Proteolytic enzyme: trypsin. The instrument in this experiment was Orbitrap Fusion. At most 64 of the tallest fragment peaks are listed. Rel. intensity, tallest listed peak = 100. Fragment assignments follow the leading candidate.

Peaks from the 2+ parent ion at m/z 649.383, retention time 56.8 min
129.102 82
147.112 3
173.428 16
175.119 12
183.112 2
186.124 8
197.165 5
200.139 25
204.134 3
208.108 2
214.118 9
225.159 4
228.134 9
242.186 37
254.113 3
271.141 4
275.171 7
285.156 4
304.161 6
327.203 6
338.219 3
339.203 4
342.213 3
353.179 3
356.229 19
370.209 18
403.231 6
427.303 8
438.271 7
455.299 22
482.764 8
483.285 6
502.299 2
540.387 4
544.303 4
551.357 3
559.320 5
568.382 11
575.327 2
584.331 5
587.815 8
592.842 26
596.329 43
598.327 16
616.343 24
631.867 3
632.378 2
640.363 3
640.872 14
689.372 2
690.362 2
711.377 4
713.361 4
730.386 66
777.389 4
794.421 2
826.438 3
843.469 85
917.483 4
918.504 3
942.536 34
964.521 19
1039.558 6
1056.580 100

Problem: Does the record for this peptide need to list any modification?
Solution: Nope.

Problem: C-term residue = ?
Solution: R = arginine.

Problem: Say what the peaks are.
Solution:
m/z 175.119: y1
m/z 304.161: y2
m/z 403.231: y3
m/z 502.299: y4
m/z 559.320: y5
m/z 616.343: y6
m/z 730.386: y7
m/z 843.469: y8
m/z 942.536: y9
m/z 1056.580: y10
m/z 592.842: y11++
m/z 242.186: b2
m/z 356.229: b3
m/z 455.299: b4
m/z 568.382: b5
m/z 598.327: y6-H2O
m/z 713.361: y7-NH3
m/z 826.438: y8-NH3
m/z 1039.558: y10-NH3
m/z 584.331: y11-NH3++
m/z 225.159: b2-NH3
m/z 338.219: b3-H2O
m/z 339.203: b3-NH3
m/z 438.271: b4-NH3
m/z 551.357: b5-NH3
m/z 427.303: a4
m/z 540.387: a5
m/z 640.872: precursor-NH3++
m/z 186.124: NV-CO internal
m/z 200.139: IN-CO internal
m/z 214.118: NV internal
m/z 228.134: IN internal
m/z 285.156: ING internal
m/z 327.203: NVI internal
m/z 342.213: KNV internal

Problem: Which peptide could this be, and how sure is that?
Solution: LKNVINGGVVER, probability 0.99

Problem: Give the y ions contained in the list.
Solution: y1, y2, y3, y4, y5, y6, y7, y8, y9, y10 and y11.

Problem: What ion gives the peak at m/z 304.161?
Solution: The ion y2 accounts for m/z 304.161: the last 2 residues (ER), charge 1+.